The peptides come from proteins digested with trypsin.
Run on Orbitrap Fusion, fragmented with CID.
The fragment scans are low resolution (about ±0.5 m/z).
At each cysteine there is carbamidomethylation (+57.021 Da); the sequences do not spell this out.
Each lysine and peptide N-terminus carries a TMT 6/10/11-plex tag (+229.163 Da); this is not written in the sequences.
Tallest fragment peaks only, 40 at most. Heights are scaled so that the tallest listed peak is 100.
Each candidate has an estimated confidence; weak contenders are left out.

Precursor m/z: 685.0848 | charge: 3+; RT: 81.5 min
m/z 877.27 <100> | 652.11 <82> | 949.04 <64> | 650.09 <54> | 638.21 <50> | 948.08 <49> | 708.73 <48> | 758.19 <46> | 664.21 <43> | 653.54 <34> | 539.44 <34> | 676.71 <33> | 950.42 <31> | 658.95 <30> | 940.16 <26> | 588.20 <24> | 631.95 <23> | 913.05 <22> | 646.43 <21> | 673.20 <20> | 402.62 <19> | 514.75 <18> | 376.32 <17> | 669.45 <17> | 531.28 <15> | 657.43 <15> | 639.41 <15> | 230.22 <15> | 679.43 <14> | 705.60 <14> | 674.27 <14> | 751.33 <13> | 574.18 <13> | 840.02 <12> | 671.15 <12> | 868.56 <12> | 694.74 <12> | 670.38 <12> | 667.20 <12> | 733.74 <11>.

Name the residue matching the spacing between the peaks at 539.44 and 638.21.
Gap: 98.77 | Match: valine (V) | Residue mass: 99.07

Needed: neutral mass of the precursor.
Multiplying (m/z − 1.00728) by 3 gives a neutral mass of 2052.233 Da.

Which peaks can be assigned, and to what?
376.32 → y1 +K
539.44 → y2 +Y
638.21 → y3 +V
751.33 → y4 +I
877.27 → y11^2+
588.20 → b7^2+
652.11 → b8^2+ +Q
708.73 → b9^2+ +I
758.19 → b10^2+ +V
514.75 → b6^2+ or y9^3+
679.43 → p-H2O^3+
639.41 → y3 isotope

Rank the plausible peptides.
1. APNKGTFQIVYK: almost certain

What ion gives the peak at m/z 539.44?
m/z: 539.44 | Ion: y2 | Description: the last 2 residues (YK), charge 1+

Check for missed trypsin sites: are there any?
After K4; 1 in total.